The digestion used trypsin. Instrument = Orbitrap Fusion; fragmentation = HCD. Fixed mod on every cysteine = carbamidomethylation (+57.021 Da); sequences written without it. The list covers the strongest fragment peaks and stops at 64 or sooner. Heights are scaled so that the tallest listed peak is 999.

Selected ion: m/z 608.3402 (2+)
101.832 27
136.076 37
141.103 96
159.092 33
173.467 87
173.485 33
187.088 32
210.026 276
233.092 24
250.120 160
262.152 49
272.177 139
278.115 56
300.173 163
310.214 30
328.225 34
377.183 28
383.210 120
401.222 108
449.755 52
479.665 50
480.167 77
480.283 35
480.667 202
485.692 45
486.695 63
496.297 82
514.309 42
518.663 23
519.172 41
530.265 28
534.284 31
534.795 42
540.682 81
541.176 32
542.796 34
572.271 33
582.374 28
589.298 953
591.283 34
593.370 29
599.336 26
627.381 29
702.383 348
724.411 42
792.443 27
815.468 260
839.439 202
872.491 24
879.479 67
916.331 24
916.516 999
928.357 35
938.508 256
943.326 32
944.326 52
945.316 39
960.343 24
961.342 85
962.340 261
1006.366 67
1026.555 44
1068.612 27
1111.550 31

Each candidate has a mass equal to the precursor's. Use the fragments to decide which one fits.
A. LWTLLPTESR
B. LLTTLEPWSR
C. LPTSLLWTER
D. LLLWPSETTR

LWTLLPTESR, labeled A. Matches (b and y ions) = 8 for A, 2 for B, 1 for C and 0 for D.

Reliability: near certain
Matched peaks: 159.092 [imm. W], 262.152 [y2], 272.177 [a2], 300.173 [b2], 310.214 [int. TLL-H2O], 328.225 [int. TLL], 383.210 [b3-H2O], 401.222 [b3], 449.755 [y8-H2O²⁺], 496.297 [b4-H2O], 514.309 [b4], 542.796 [y9-H2O²⁺], 572.271 [y5-NH3], 589.298 [y5], 599.336 [p-H2O²⁺], 702.383 [y6], 815.468 [y7], 916.516 [y8]